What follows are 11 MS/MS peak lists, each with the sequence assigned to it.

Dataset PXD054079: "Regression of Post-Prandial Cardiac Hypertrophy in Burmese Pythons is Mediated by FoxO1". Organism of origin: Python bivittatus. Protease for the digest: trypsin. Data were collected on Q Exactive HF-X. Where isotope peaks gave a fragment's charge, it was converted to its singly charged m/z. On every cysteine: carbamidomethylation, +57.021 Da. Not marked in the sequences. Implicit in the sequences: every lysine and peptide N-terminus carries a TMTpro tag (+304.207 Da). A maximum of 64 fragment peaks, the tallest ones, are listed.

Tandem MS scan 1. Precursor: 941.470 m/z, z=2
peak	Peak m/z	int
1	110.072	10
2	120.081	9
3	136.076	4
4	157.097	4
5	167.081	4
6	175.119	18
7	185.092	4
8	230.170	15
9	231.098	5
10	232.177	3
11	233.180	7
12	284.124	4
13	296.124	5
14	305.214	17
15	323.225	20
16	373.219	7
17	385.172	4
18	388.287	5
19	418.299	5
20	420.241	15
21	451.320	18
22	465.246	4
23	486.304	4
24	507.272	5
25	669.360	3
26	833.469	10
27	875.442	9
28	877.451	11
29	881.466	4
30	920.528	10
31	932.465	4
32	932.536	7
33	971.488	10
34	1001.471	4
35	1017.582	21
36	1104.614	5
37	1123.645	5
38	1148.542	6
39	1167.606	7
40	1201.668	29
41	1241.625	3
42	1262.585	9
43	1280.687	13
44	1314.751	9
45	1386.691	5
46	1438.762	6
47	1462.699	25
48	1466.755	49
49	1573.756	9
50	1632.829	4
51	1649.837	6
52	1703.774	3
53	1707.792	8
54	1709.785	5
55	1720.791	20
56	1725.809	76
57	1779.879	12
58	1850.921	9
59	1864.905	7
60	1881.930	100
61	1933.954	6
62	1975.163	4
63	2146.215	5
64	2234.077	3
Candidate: DSINFSSSVMTSFR
Estimated confidence: 90%
Peak assignments:
precursor	1881.930
y13	1462.699
y1	175.119
cleaved tag	305.214
b1	420.241
y11	1262.585
imm(F)	120.081
y10	1148.542
b2	507.272
y9	1001.471
precursor-H2O++	932.465
b5	881.466
b9	1241.625

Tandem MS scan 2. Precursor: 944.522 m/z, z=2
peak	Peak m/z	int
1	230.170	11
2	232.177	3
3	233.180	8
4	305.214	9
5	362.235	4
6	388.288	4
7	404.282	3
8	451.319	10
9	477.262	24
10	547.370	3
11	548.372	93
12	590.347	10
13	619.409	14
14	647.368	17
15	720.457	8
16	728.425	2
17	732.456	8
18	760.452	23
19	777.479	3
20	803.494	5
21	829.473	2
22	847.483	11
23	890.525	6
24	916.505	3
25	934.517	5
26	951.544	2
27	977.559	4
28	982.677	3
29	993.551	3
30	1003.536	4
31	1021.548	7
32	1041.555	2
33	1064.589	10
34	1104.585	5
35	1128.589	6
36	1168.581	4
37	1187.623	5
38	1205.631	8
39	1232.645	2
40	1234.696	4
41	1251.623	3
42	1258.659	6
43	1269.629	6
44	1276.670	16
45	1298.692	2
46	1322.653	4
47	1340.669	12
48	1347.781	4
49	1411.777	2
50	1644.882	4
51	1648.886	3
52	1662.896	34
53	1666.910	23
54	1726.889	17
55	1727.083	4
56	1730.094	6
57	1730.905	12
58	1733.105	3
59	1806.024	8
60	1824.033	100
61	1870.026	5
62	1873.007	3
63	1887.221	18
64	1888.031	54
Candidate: GDLGISSSM[+15.9949]TAPK
Estimated confidence: 99%
Peak assignments:
y2	548.372
precursor	1888.031
b2	477.262
b5	760.452
b4	647.368
b11-CH4SO	1276.670
y3	619.409
b11	1340.669
b6	847.483
b3	590.347
y1	451.319
y8-CH4SO	1064.589
cleaved tag	305.214
b10-CH4SO	1205.631
a5	732.456
y4	720.457
b8	1021.548
b10	1269.629
y8	1128.589
y6-CH4SO	890.525
b7	934.517
y5-CH4SO	803.494
b9-CH4SO	1104.585
y11-CH4SO	1347.781
b1	362.235
b11-H2O	1322.653
b8-H2O	1003.536
b9	1168.581
y10-CH4SO	1234.696
y7-CH4SO	977.559
b7-H2O	916.505
a8	993.551
b10-H2O	1251.623
b6-H2O	829.473
y11	1411.777
y7	1041.555
y10	1298.692

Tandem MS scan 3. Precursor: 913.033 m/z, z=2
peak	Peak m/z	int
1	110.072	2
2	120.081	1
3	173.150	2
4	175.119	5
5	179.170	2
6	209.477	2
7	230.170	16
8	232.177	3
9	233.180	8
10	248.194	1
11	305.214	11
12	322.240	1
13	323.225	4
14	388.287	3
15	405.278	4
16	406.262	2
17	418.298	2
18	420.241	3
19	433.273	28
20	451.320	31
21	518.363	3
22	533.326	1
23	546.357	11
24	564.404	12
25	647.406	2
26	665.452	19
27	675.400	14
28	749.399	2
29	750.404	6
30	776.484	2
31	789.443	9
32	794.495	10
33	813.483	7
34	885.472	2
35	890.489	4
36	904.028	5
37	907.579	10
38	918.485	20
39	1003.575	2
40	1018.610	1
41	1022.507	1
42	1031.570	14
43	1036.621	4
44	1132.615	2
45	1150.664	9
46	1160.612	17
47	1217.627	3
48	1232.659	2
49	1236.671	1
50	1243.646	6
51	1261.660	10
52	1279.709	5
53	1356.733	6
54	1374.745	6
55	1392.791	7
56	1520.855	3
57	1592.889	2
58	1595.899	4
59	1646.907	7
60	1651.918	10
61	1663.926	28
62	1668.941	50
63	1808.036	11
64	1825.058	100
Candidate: QLENELETLK
Estimated confidence: 99%
Peak assignments:
precursor	1825.058
y1	451.320
b1	433.273
b5	918.485
y3	665.452
b7	1160.612
b3	675.400
b6	1031.570
y2	564.404
cleaved tag	305.214
b2	546.357
b8	1261.660
y4	794.495
y5	907.579
y7	1150.664
b4	789.443
y9	1392.791
b9-H2O	1356.733
b9	1374.745
b8-H2O	1243.646
y8	1279.709
precursor-H2O++	904.028
y6	1036.621
a1	405.278
a5	890.489
a2	518.363
a3	647.406
y4-H2O	776.484
a6	1003.575
a7	1132.615
y6-H2O	1018.610

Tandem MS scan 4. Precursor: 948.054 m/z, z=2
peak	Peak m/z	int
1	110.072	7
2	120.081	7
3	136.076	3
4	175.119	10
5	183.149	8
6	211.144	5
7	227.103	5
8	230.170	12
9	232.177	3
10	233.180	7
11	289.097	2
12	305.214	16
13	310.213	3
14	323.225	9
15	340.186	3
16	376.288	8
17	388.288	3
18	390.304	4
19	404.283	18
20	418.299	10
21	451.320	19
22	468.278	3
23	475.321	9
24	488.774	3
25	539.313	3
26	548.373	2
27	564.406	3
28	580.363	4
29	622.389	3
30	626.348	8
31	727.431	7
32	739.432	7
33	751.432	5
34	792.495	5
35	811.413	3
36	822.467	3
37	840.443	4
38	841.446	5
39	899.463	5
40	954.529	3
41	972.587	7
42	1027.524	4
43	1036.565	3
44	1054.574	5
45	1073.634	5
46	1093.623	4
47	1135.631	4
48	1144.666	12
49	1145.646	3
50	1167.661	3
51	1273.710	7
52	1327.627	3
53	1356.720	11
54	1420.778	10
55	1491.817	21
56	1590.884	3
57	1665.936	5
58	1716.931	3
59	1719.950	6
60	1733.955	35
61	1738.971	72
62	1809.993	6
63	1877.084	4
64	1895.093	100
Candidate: VAFEATAVNTSLLVR
Estimated confidence: 99%
Peak assignments:
precursor	1895.093
y14	1491.817
b1	404.283
cleaved tag	305.214
y11	1144.666
y1	175.119
y13	1420.778
b2	475.321
a1	376.288
y9	972.587
y12	1273.710
imm(F)	120.081
b4	751.432
y10	1073.634
b8	1093.623
b5	822.467
b3	622.389

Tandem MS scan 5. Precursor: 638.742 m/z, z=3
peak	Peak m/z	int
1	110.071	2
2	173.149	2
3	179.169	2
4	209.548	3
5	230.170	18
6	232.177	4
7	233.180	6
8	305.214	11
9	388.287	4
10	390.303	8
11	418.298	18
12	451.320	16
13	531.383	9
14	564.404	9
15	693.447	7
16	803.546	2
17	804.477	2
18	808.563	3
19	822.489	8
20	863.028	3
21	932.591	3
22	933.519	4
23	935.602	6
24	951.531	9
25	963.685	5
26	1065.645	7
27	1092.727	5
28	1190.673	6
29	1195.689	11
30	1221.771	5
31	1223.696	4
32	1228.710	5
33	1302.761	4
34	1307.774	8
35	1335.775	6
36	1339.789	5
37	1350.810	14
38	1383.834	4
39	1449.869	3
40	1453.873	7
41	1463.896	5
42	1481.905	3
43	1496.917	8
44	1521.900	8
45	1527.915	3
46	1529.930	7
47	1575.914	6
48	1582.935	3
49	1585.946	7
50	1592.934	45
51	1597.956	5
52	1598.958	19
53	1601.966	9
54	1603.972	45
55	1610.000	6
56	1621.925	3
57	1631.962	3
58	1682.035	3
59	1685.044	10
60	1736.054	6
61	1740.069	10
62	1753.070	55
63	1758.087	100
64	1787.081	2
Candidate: LLKEEELK
Estimated confidence: 99%
Peak assignments:
b1	418.298
y1	451.320
b6	1350.810
cleaved tag	305.214
y5	951.531
b2	531.383
y2	564.404
y7	1496.917
y4	822.489
a1	390.303
y3	693.447
b5	1221.771
b7	1463.896
b3	963.685
b4	1092.727
y6	1383.834
y5-H2O	933.519
y4-H2O	804.477

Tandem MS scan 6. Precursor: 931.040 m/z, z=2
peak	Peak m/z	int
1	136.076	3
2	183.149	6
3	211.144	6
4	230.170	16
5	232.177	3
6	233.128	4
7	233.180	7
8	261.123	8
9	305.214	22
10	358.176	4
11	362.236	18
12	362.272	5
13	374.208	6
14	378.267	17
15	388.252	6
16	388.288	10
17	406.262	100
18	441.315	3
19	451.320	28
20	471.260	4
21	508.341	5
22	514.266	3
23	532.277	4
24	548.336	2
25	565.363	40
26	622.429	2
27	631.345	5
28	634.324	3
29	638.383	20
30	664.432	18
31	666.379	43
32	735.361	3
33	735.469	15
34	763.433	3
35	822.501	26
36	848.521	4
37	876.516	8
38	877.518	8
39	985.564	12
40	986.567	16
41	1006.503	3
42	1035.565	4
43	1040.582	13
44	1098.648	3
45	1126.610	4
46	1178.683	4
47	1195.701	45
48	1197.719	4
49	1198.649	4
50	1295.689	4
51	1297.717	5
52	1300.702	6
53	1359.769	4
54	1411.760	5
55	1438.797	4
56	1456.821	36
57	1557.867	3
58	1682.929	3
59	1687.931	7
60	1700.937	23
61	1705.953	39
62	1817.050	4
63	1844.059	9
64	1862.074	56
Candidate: TPYPIYSAVNK
Estimated confidence: 99%
Peak assignments:
b1	406.262
y8	1195.701
b3	666.379
y2	565.363
y1	451.320
y5	822.501
cleaved tag	305.214
a3	638.383
y3	664.432
a1	378.267
y4	735.469
y6	985.564
b5 isotope	877.518
b5	876.516
internal-PY	261.123
internal-YPI	374.208
internal-PI-CO	183.149
internal-PI	211.144
internal-PIYSAV	631.345
y8-NH3	1178.683
a5	848.521
internal-PYPI	471.260
internal-PY-CO	233.128
y10-NH3	1438.797
internal-PIYSA	532.277
internal-PYP	358.176
b7	1126.610
y7	1098.648
internal-PYPIY	634.324
imm(Y)	136.076
b4	763.433
y2-NH3	548.336

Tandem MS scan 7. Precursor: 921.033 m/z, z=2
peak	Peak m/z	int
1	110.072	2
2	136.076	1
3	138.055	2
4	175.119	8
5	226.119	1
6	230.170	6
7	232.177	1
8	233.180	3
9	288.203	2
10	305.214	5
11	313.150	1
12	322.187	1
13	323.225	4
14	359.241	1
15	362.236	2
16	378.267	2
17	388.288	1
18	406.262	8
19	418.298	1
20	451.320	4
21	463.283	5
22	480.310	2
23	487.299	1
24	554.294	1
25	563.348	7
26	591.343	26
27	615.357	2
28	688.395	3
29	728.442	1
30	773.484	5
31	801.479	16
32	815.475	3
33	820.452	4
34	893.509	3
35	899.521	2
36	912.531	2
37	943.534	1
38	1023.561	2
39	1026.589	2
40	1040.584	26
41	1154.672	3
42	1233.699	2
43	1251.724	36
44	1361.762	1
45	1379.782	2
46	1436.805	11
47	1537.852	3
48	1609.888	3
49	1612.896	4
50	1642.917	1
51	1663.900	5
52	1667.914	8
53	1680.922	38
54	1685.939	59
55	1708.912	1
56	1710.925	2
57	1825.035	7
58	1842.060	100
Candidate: TGQPLPQSIQQALR
Estimated confidence: 99%
Peak assignments:
y9	1040.584
b3	591.343
b5	801.479
b1	406.262
y1	175.119
a3	563.348
cleaved tag	305.214
a5	773.484
b2	463.283
b4	688.395
y7	815.475
y9-NH3	1023.561
a1	378.267
b7	1026.589
y2	288.203
y5	615.357
y11-NH3	1233.699
y3	359.241
internal-PQS	313.150
y8	943.534
y12-NH3	1361.762
internal-PQSIQ	554.294
y4	487.299
y6	728.442

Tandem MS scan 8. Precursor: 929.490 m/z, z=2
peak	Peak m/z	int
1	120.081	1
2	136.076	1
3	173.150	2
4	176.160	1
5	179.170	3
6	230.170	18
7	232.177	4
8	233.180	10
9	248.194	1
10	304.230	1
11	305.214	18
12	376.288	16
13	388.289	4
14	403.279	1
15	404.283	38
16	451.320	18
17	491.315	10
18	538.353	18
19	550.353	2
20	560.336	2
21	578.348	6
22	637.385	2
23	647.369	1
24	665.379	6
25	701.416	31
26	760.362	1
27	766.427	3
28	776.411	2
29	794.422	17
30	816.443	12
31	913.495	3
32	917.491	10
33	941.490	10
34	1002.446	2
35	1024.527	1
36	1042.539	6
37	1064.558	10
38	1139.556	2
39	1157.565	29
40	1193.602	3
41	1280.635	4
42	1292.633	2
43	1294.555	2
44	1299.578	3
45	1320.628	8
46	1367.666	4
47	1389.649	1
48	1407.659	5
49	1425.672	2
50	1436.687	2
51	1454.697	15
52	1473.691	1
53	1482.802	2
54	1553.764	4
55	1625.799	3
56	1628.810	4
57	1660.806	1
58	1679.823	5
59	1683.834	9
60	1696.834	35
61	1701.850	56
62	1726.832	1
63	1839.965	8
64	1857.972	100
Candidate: VSSSEFTDYSK
Estimated confidence: 99%
Peak assignments:
precursor	1857.972
b1	404.283
y3	701.416
b8	1157.565
y1	451.320
y2	538.353
cleaved tag	305.214
b5	794.422
a1	376.288
y10	1454.697
y4	816.443
y5	917.491
y6	1064.558
b6	941.490
b2	491.315
b9	1320.628
b3	578.348
b7	1042.539
b4	665.379
b10	1407.659
y8	1280.635
y9	1367.666
y7	1193.602
a5	766.427
a6	913.495
b8-H2O	1139.556
a9	1292.633
b3-H2O	560.336
a4	637.385
b5-H2O	776.411
a3	550.353
y10-H2O	1436.687
b4-H2O	647.369
b10-H2O	1389.649
imm(F)	120.081
imm(Y)	136.076
b7-H2O	1024.527

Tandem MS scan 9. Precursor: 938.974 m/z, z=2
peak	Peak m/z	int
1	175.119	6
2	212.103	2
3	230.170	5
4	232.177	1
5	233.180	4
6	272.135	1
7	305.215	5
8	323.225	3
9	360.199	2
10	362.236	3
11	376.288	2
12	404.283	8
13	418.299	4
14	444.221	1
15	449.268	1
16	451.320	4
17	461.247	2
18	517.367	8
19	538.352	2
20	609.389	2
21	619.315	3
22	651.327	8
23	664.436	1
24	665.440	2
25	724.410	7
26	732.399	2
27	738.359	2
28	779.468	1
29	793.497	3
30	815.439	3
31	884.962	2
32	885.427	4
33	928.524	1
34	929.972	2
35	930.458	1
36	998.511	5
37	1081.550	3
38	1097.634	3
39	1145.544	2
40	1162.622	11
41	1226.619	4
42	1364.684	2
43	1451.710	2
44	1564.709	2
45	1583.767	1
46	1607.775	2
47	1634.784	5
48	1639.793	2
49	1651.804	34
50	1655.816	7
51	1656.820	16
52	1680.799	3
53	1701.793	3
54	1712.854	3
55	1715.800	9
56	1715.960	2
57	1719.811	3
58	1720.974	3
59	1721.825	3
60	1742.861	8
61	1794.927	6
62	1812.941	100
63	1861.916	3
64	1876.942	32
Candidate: GSSDSFLM[+15.9949]LGTTANR
Estimated confidence: 90%
Peak assignments:
precursor	1876.942
y11-CH4SO	1162.622
b4	651.327
y1	175.119
cleaved tag	305.215
b7	998.511
y11	1226.619
b6	885.427
y6	619.315
y8-CH4SO	815.439
b1	362.236
b8-CH4SO	1081.550
y7	732.399
b5	738.359
precursor-H2O++	929.972
y3	360.199
b8	1145.544
y4	461.247
y13-CH4SO	1364.684
y14-CH4SO	1451.710
y4-NH3	444.221
precursor-NH3++	930.458
y2-NH3	272.135
b2	449.268
y9-CH4SO	928.524

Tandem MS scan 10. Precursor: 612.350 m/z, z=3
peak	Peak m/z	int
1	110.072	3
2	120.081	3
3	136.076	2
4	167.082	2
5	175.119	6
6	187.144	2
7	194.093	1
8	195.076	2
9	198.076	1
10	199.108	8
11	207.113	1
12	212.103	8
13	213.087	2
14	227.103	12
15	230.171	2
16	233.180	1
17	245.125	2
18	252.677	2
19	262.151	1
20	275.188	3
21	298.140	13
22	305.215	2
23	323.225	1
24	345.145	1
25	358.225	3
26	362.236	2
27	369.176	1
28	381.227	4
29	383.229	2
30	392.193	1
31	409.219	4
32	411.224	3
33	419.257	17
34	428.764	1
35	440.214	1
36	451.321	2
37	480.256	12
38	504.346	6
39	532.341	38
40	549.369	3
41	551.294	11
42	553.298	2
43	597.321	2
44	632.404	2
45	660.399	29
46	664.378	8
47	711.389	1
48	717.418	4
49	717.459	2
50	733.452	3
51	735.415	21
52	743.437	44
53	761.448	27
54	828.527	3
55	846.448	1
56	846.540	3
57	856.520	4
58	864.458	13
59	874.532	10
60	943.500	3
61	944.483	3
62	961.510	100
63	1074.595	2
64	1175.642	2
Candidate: GGLQTLPEALAAFSR
Estimated confidence: 99%
Peak assignments:
y9	961.510
b5-H2O	743.437
b3	532.341
b4	660.399
b5	761.448
y7	735.415
b2	419.257
internal-PEA	298.140
y8	864.458
internal-PE	227.103
y4	480.256
y5	551.294
b6	874.532
y6	664.378
internal-PE-CO	199.108
y1	175.119
a3	504.346
b6-H2O	856.520
y3	409.219
internal-LPEA	411.224
y9-NH3	944.483
imm(F)	120.081
a5	733.452
a6	846.540
y9-H2O	943.500
y2-NH3	245.125
cleaved tag	305.215
y10	1074.595
a4	632.404
y11	1175.642
internal-PEALAA	553.298
b1	362.236
y2	262.151
y3-NH3	392.193
y8-H2O	846.448

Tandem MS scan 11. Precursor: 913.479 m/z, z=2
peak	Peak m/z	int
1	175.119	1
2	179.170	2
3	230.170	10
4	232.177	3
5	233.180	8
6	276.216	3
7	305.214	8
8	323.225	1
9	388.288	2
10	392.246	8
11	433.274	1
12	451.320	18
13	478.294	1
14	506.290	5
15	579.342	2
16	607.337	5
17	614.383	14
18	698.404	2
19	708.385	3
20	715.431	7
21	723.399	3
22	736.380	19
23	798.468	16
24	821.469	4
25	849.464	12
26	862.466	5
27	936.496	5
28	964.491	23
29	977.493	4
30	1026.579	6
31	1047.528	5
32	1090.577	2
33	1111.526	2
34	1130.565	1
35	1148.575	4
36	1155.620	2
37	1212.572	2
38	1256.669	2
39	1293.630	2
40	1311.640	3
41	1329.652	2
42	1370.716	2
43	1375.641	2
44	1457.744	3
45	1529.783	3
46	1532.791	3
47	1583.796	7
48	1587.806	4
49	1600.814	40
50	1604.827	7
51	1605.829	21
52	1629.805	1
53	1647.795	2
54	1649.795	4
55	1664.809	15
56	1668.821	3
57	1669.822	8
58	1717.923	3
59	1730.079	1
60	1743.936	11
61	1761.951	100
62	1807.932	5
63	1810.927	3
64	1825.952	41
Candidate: SNTEIDM[+15.9949]TYK
Estimated confidence: 99%
Peak assignments:
precursor	1825.952
b6	964.491
b4	736.380
y1	451.320
y4-CH4SO	798.468
y2	614.383
b5	849.464
cleaved tag	305.214
b1	392.246
y3	715.431
y6-CH4SO	1026.579
y4	862.466
a6	936.496
b2	506.290
b3	607.337
b7-CH4SO	1047.528
y5	977.493
a5	821.469
b8-CH4SO	1148.575
b9-CH4SO	1311.640
a4	708.385
y7-CH4SO	1155.620
a3	579.342
y3-NH3	698.404
b8	1212.572
y9-CH4SO	1370.716
y6	1090.577
y8-CH4SO	1256.669
b9	1375.641
b7	1111.526
a2	478.294